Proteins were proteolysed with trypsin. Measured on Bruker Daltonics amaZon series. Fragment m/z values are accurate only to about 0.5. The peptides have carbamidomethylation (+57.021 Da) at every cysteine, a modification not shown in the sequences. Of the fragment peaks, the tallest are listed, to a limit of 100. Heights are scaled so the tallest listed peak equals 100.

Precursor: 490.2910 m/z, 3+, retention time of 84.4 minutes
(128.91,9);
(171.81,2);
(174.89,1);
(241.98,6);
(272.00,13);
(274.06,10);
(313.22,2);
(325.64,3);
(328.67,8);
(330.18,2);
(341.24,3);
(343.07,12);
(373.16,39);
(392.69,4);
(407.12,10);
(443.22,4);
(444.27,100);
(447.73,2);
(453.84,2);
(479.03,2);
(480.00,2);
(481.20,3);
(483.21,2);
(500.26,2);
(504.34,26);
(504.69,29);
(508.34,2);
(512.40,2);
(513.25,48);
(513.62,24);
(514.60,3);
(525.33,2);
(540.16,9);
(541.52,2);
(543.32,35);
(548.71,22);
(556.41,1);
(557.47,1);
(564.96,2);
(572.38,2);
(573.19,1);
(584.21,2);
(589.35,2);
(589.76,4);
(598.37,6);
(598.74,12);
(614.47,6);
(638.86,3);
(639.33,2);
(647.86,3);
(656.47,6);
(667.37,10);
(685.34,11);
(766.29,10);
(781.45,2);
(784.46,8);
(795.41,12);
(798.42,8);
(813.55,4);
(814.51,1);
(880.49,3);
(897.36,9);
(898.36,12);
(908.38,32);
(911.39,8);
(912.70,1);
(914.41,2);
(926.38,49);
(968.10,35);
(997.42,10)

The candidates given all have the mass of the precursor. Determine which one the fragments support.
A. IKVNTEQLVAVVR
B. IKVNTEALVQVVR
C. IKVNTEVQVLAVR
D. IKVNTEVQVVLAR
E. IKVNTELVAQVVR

A: IKVNTEQLVAVVR. Looking at matched b and y ions, we get 24 for A, 16 for B, 15 for C, 13 for D and 19 for E.

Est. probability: 99%
Ions assigned:
m/z 444.27: y4
m/z 926.38: b8
m/z 513.25: b9^2
m/z 373.16: y3
m/z 543.32: y5
m/z 504.34: b9-H2O^2
m/z 548.71: b10^2
m/z 343.07: b6^2
m/z 598.74: b11^2
m/z 795.41: b7-H2O
m/z 685.34: b6
m/z 274.06: y2
m/z 667.37: b6-H2O
m/z 407.12: b7^2
m/z 784.46: y7
m/z 328.67: y6^2
m/z 241.98: b2
m/z 656.47: y6
m/z 614.47: y11^2
m/z 392.69: y7^2
m/z 341.24: b3
m/z 638.86: b12-H2O^2
m/z 647.86: b12^2